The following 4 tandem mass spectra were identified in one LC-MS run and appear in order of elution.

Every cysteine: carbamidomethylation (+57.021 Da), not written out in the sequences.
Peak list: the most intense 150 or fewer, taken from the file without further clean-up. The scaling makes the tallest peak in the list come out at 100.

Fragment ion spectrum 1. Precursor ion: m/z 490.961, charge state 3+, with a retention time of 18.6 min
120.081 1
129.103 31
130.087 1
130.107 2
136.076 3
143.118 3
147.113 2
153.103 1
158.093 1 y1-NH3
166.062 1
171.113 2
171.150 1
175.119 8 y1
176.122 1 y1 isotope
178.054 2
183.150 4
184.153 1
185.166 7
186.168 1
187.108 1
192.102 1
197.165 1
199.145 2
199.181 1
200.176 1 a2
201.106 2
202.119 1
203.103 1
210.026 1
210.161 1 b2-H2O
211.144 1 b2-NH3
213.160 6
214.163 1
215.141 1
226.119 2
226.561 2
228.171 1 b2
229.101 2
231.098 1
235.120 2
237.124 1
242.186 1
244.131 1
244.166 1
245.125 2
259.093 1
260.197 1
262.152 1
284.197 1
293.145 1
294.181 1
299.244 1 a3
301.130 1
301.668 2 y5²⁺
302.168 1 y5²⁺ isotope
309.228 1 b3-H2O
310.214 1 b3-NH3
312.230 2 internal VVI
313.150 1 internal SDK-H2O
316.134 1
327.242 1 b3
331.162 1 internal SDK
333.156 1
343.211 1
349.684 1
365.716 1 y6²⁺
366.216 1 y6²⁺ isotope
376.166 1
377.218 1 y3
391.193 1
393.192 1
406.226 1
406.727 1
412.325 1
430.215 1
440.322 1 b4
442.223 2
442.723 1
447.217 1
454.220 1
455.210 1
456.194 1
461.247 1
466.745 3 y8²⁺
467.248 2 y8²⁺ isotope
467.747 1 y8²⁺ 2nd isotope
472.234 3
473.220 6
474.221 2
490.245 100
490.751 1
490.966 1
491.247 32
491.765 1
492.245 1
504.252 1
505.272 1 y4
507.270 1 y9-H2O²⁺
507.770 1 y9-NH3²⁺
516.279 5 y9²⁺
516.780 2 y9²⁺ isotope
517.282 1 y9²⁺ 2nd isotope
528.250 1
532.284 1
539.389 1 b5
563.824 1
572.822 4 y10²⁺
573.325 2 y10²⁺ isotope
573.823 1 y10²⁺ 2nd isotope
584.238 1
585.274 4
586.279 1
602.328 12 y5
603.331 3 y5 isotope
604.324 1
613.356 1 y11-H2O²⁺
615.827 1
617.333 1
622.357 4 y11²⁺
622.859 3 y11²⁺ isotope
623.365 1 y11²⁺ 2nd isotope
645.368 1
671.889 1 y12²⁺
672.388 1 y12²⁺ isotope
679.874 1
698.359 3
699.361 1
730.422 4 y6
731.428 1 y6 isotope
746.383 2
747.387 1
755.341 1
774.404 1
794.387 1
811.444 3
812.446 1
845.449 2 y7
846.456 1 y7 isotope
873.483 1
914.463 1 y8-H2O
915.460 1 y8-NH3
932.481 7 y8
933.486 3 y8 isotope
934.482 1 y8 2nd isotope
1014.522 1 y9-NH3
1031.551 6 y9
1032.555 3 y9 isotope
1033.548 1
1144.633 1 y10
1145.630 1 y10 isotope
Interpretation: KVVIVSDKPQTTR
Match confidence: 0.99
Lower-ranked matches: n/a

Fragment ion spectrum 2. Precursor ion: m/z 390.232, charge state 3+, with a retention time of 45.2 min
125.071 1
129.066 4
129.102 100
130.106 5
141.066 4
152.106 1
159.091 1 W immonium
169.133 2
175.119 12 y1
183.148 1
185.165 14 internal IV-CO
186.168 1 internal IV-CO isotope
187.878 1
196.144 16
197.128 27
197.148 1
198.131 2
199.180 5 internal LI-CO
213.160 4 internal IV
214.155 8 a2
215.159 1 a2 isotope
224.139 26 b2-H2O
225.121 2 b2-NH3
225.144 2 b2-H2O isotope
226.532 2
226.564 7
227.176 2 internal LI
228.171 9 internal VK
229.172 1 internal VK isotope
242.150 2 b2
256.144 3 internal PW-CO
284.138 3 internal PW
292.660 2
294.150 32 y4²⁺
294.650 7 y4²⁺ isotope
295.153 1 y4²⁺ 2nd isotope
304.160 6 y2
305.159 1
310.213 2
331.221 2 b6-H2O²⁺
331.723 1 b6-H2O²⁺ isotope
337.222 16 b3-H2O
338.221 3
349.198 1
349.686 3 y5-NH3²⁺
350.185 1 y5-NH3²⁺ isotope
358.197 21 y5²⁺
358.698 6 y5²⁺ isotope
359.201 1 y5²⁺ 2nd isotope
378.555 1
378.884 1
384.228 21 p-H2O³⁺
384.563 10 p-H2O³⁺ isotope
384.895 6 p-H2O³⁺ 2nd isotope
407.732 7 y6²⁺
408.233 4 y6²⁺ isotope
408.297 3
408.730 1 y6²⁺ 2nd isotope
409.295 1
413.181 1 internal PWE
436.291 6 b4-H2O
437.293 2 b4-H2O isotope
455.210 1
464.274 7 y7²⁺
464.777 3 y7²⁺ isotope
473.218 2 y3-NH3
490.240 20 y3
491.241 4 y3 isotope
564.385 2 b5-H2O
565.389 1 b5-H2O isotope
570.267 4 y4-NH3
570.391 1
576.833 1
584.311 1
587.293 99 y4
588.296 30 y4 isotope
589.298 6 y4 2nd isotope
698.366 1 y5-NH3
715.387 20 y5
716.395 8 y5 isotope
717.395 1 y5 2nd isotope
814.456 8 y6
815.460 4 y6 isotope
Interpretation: QLIVKPWER
Match confidence: 0.99
Lower-ranked matches: n/a

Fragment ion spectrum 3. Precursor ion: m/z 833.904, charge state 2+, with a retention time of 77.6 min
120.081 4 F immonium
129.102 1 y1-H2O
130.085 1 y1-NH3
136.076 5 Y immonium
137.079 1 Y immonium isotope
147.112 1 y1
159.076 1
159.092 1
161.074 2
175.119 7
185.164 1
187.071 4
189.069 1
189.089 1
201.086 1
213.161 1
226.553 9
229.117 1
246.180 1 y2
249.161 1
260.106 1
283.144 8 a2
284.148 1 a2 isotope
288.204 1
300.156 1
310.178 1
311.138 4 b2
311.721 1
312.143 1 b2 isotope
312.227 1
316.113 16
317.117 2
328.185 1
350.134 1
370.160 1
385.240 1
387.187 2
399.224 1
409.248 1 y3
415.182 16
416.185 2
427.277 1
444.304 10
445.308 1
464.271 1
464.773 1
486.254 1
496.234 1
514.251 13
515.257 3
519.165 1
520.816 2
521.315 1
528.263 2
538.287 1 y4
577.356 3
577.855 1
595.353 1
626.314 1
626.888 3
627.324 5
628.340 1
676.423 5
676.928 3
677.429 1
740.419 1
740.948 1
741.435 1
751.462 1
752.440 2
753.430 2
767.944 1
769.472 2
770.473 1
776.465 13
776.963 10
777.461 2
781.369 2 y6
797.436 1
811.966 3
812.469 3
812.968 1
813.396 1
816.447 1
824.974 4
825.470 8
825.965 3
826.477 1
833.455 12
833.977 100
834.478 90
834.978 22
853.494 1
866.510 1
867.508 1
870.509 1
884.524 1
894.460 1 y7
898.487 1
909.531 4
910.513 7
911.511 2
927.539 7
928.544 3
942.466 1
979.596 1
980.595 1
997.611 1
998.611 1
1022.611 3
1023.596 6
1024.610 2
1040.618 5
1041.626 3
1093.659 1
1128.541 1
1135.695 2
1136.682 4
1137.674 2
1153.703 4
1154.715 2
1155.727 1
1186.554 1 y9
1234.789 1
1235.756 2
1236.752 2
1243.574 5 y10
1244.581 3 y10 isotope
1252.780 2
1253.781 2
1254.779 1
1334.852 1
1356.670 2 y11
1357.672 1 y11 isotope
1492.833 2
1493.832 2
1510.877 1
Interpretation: FYIGYEINEEYVK
Match confidence: 0.90
Lower-ranked matches: n/a

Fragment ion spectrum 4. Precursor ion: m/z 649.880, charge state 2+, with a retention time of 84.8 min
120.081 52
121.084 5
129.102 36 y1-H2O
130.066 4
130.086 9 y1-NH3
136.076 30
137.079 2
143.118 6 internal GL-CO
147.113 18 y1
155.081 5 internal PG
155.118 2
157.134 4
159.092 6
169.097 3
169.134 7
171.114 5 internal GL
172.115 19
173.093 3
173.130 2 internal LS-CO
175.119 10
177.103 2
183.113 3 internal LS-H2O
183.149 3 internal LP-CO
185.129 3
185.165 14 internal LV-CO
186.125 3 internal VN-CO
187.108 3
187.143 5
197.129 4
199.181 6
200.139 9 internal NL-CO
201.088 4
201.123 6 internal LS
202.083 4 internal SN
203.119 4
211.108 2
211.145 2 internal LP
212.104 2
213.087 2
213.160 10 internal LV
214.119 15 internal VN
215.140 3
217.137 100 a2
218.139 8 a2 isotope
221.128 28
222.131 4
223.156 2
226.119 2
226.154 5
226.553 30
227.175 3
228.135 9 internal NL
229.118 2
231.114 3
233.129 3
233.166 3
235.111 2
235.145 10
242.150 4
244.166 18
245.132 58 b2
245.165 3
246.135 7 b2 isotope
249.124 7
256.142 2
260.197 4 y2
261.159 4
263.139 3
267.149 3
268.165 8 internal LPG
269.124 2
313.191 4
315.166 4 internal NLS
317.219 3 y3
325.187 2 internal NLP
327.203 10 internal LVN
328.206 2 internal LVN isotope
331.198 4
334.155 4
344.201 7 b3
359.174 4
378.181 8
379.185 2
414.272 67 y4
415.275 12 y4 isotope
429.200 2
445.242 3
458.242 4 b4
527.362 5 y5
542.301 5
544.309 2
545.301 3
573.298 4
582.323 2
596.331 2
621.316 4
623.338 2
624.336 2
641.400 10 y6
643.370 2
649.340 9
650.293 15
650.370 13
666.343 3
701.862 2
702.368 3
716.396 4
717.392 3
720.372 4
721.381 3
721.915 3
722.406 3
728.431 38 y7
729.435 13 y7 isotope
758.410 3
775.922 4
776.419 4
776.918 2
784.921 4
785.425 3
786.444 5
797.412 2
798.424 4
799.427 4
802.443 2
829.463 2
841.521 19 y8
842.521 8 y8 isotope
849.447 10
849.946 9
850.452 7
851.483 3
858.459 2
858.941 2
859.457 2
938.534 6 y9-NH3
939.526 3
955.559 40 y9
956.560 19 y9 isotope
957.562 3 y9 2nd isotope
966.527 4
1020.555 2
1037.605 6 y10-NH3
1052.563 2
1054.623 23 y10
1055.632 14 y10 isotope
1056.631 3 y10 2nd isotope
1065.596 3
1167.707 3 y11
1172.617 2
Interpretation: MLVNLSNLPGLK
Match confidence: 0.99
Lower-ranked matches: n/a

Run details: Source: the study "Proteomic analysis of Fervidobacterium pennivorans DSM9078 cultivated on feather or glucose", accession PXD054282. The sample is from Fervidobacterium pennivorans DSM 9078. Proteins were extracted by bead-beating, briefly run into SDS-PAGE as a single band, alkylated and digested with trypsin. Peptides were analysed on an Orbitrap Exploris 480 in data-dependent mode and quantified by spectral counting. Recorded for this sample: strain: DSM 9078; genome: CP003260. The peptides result from digestion with trypsin. Spectrometer: Orbitrap Exploris 480.